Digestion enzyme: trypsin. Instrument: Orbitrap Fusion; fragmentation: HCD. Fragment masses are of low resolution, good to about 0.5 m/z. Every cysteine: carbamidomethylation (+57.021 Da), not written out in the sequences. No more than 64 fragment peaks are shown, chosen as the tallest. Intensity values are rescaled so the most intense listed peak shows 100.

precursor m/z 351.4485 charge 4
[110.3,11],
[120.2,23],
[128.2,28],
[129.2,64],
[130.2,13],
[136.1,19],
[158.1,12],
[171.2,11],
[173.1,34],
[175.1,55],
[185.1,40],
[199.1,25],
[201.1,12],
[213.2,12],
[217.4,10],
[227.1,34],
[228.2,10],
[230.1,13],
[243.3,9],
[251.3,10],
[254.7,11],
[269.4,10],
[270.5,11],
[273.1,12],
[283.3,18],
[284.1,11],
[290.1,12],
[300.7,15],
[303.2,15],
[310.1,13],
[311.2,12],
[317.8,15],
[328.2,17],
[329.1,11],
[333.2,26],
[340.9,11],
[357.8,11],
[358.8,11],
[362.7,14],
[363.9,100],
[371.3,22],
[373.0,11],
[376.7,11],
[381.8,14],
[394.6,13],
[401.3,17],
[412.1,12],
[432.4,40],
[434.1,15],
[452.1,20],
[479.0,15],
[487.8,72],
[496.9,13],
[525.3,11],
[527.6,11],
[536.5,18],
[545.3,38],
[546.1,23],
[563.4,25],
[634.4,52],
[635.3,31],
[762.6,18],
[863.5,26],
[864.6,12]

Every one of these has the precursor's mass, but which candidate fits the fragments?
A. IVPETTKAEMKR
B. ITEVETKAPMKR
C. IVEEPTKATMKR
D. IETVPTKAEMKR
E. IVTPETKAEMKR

Best fit: E

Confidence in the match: 0.99
Peak labels:
175.1 → y1
185.1 → a2
213.2 → b2
303.2 → y2
317.8 → y5++
363.9 → y9+++
381.8 → y6++
432.4 → y7++
496.9 → y8++
545.3 → y9++
563.4 → y4
634.4 → y5
863.5 → y7
864.6 → y7 iso1